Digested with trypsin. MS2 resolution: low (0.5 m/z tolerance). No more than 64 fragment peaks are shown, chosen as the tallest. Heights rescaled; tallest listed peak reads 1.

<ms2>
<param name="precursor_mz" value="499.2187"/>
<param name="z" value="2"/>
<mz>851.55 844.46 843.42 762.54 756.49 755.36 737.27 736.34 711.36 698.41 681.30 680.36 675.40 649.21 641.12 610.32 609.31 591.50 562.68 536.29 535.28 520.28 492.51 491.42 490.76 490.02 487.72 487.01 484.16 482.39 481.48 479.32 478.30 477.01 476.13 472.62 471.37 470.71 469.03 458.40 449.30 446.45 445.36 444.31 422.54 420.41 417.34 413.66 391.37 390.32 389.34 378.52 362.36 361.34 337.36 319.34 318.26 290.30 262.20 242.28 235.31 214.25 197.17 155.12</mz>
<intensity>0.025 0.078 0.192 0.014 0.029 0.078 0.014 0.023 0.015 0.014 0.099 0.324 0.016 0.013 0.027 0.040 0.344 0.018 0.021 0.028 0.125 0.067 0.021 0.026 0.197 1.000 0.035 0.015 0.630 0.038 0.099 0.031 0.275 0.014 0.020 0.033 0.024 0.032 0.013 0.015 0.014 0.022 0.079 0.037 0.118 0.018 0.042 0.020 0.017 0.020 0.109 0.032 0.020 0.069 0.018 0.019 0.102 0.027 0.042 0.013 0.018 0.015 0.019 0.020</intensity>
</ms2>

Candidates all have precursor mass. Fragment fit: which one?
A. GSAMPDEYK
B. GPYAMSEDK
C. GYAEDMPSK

GPYAMSEDK, option B. Totals of matched b and y ions: 4 for A, 14 for B and 4 for C.

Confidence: 0.99
Assignments: 490.02 -> precursor-H2O(2+), 609.31 -> y5, 680.36 -> y6, 478.30 -> y4, 843.42 -> y7, 422.54 -> y7(2+), 389.34 -> b4, 318.26 -> b3, 681.30 -> y6 M+1, 844.46 -> y7 M+1, 361.34 -> a4, 520.28 -> b5, 262.20 -> y2, 610.32 -> y5 M+1, 479.32 -> y4 M+1, 290.30 -> a3, 736.34 -> b7, 390.32 -> b4 M+1, 737.27 -> b7 M+1